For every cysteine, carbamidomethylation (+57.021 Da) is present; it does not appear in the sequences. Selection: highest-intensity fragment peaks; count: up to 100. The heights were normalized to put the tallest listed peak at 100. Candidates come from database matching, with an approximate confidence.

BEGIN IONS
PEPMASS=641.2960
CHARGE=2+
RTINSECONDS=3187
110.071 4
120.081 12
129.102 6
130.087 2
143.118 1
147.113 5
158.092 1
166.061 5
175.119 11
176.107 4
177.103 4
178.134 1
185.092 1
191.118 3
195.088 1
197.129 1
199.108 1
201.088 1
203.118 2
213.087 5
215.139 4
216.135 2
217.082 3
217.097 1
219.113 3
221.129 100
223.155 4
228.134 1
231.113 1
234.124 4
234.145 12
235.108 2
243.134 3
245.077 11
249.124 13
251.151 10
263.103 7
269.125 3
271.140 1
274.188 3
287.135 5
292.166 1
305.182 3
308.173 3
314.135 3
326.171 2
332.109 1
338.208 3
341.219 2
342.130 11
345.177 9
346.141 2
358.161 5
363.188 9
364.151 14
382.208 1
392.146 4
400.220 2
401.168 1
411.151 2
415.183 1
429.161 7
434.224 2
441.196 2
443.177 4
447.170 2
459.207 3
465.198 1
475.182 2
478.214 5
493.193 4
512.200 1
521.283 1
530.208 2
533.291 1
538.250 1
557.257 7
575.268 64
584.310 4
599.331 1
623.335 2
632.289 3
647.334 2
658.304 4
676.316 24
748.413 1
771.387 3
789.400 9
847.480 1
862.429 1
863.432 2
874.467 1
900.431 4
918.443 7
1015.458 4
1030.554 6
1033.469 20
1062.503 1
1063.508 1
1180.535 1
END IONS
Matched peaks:
- 120.081: imm F
- 129.102: y1-18
- 130.087: y1-17
- 147.113: y1
- 185.092: internal-PD-28
- 197.129: internal-LT-18
- 199.108: internal-TP
- 213.087: internal-PD
- 215.139: internal-LT
- 216.135: y2-18
- 217.082: internal-ES
- 221.129: a2
- 231.113: b2-18
- 234.145: y2
- 235.108: internal-FD-28
- 243.134: internal-Q(deam)L
- 245.077: internal-DQ(deam)
- 249.124: b2
- 263.103: internal-FD
- 314.135: internal-TPD
- 332.109: internal-DES
- 342.130: internal-PDE
- 345.177: y3-18
- 346.141: b3-18
- 358.161: internal-DQ(deam)L
- 363.188: y3
- 364.151: b3
- 392.146: internal-FDQ(deam)
- 429.161: internal-PDES
- 443.177: internal-TPDE
- 459.207: internal-DQ(deam)LT
- 465.198: a4
- 475.182: b4-18
- 478.214: y4
- 493.193: b4
- 557.257: y5-18
- 575.268: y5
- 632.289: precursor-18^2+
- 658.304: y6-18
- 676.316: y6
- 771.387: y7-18
- 789.400: y7
- 900.431: y8-18
- 918.443: y8
- 1015.458: y9-18
- 1033.469: y9
- 1180.535: y10
Matches:
#1 TFDQ(deam)LTPDESK (0.99)
PTMs: deamidation on Q4 | Calculated mass: 1280.5772 Da | Mass error: +0.2 ppm | Bond coverage: 10 of 10 | Protein's organism: Homo sapiens | Neutral mass: 1280.577 Da | Stretches of unproven order: none

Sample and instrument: Organism: Homo sapiens. Sample conditions: clinical group: histologically normal; time: fetal; material: placenta; extract: basic reversed-phase peptide fractionation; method: basic reversed-phase fractionation, LTQ Orbitrap Elite; fraction: 11. The sample was digested using trypsin. The method of fragmentation was HCD.